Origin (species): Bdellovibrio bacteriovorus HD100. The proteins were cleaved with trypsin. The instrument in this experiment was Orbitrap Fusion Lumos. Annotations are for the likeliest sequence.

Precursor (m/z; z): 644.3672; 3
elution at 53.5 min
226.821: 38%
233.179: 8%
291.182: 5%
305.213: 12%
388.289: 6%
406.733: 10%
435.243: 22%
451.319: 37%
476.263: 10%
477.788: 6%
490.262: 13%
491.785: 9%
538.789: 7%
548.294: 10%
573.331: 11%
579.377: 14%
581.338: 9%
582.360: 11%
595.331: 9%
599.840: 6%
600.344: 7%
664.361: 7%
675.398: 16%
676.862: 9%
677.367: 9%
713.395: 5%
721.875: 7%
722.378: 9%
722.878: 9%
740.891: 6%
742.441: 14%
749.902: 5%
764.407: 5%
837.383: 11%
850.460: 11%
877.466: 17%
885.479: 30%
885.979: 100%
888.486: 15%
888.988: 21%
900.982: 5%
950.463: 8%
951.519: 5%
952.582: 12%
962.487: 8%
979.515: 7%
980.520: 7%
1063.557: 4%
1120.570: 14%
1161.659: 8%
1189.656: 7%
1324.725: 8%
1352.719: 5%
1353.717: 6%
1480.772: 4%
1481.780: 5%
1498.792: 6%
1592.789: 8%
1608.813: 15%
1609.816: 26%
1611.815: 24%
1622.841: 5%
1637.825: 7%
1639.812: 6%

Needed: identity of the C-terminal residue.
That is lysine (K).

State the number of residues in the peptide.
Peptide length = 10 residues.

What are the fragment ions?
* 305.213 = tag ion
* 451.319 = y(1)
* 490.262 = b(5) 2+
* 538.789 = b(6) 2+
* 573.331 = b(2)-NH3
* 579.377 = y(2)
* 595.331 = b(7) 2+
* 676.862 = b(8) 2+
* 677.367 = b(8) 2+ isotope
* 740.891 = b(9) 2+
* 742.441 = y(3)
* 951.519 = a(5)
* 952.582 = y(5)
* 962.487 = b(5)-NH3
* 979.515 = b(5)
* 980.520 = b(5) isotope
* 1161.659 = a(7)
* 1189.656 = b(7)
* 1324.725 = a(8)
* 1352.719 = b(8)
* 1353.717 = b(8) isotope
* 1480.772 = b(9)
* 1481.780 = b(9) isotope

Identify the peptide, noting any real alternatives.
(+304.21)-ERPYEPLYQK(+304.21)
Reliability: 0.99
Alternatives: none found
Likely co-fragmented peptide: (+304.21)-AGIEHGLLYNQEQR (3+), giving b(4) 675.398, y(6) 837.383, y(7) 950.463, y(8) 1063.557, y(9) 1120.570